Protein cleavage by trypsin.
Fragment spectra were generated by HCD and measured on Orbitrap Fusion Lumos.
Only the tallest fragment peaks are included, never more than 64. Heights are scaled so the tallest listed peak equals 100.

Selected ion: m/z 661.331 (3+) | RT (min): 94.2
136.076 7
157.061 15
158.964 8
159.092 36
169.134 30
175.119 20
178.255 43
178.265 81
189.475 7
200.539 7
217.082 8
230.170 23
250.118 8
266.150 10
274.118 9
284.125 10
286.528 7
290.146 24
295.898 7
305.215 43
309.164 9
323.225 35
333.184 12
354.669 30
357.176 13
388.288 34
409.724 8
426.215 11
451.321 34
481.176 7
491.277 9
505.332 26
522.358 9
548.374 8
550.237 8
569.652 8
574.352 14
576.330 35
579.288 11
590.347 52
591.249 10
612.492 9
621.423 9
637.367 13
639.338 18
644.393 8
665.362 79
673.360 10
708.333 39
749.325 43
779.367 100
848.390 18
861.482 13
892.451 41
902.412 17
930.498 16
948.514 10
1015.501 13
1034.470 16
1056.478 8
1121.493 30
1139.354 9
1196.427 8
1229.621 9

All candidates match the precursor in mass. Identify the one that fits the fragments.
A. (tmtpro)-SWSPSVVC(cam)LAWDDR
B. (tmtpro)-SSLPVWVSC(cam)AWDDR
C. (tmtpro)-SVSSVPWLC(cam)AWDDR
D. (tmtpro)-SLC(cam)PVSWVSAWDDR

D, that is, (tmtpro)-SLC(cam)PVSWVSAWDDR.

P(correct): 99%
Peak annotations: 159.092 immonium W | 175.119 y1 | 290.146 y2 | 305.215 whole tag | 505.332 b2 | 591.249 y4 | 637.367 a3 | 665.362 b3 | 749.325 y6 | 848.390 y7 | 861.482 b5 | 930.498 b6-18 | 948.514 b6 | 1034.470 y8 | 1121.493 y9